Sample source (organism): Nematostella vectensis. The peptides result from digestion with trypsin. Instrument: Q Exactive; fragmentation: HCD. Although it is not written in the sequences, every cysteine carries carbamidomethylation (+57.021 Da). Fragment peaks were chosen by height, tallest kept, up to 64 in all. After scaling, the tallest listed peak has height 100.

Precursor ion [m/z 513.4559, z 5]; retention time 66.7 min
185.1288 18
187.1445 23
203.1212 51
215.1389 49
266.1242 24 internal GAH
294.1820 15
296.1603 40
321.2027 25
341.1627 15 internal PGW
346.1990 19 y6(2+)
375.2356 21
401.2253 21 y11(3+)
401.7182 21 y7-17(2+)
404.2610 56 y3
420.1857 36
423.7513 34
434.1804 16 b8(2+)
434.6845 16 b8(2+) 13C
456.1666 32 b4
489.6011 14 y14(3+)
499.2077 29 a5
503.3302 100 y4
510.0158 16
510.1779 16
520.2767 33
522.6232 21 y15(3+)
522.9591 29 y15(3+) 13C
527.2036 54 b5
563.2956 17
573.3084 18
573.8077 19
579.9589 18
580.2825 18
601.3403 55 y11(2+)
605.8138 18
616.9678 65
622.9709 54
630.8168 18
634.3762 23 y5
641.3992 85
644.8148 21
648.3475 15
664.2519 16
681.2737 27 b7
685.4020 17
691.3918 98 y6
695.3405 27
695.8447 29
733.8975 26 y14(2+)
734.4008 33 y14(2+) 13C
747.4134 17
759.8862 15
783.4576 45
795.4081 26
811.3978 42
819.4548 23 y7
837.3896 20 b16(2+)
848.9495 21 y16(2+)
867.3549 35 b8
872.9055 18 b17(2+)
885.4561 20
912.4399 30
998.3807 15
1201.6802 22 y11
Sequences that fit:
  CGTHAPGWMVGAHPTLAQGMVTRK (confident)
Molecular formula: C110H175N35O30S3; Theoretical neutral mass: 2562.2406 Da; Precursor error: +1.0 ppm; Residues whose order the peaks leave open: C1-H4, P6-G7, G11-H13, P14-L16, T22-K24